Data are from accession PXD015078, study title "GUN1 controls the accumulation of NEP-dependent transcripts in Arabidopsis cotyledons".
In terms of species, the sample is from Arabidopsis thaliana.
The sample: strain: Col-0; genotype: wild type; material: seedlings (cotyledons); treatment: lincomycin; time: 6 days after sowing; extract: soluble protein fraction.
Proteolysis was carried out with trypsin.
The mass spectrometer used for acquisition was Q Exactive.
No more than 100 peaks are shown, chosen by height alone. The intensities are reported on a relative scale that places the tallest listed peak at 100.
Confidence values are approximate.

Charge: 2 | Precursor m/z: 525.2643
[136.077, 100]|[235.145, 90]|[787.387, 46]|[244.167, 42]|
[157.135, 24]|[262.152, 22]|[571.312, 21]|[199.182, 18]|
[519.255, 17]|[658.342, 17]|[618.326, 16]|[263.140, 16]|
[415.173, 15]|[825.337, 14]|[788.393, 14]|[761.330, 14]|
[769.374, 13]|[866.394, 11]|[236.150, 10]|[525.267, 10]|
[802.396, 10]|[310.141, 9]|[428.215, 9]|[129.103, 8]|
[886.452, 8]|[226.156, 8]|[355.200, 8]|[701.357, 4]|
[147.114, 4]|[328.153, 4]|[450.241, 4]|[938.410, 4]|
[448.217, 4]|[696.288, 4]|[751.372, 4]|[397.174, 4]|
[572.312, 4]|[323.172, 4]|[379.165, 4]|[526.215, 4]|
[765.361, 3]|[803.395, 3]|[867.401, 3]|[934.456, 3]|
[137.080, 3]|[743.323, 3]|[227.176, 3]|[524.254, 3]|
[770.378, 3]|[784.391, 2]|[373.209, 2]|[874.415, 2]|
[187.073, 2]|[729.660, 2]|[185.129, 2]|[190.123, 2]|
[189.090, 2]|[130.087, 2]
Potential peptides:
  YVESPTEPK, confident, 99%
Formula: C47H72N10O17; Intensity explained: 64%; Cleavages seen: 7 of 8; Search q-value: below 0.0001
Peak labels:
mz,ion
136.077,imm Y
235.145,a2
787.387,y7
244.167,y2
571.312,y5
658.342,y6
263.140,b2
788.393,y7 13C
769.374,y7-H2O
236.150,a2 13C
525.267,precursor^2
310.141,int(PTE-H2O)
129.103,y1-H2O
886.452,y8
226.156,y2-H2O
355.200,y3-H2O
147.114,y1
328.153,int(PTE)
572.312,y5 13C
137.080,imm Y 13C
770.378,y7-H2O 13C
373.209,y3
130.087,y1-NH3